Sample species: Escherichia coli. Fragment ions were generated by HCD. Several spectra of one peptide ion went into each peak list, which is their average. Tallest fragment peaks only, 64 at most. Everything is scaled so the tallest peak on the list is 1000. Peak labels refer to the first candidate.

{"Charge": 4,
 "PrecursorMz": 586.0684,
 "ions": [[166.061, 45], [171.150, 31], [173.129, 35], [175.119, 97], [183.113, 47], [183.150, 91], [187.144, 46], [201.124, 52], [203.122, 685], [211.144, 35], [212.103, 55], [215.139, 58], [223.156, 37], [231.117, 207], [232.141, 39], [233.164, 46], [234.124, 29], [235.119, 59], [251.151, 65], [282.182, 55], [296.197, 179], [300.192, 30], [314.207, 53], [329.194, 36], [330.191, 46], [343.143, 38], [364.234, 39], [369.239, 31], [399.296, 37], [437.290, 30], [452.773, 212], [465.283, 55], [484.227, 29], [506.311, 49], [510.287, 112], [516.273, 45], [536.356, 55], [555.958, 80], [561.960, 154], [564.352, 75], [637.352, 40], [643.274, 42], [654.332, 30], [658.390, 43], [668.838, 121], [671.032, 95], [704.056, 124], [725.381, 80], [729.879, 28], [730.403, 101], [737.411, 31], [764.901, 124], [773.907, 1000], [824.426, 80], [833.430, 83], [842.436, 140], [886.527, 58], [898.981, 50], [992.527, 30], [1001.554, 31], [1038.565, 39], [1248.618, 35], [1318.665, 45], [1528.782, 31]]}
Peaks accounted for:
| m/z | ion |
|---|---|
| 175.119 | y1 |
| 203.122 | a2 |
| 231.117 | b2 |
| 282.182 | int(PIA) |
| 296.197 | int(VTL-18) |
| 300.192 | int(VVT) |
| 314.207 | int(VTL) |
| 506.311 | y4 |
| 737.411 | y19^3 |
Best candidate: MVVTLIH[Carbamidomethyl]PIAM[Oxidation]DDGLRFAIR, 0.55 / MVVTLIHPIAM[Oxidation]D[Carbamidomethyl]DGLRFAIR, 0.15 / MVVTLIHPIAM[Oxidation]DD[Carbamidomethyl]GLRFAIR, 0.15
The fragments leave the site open.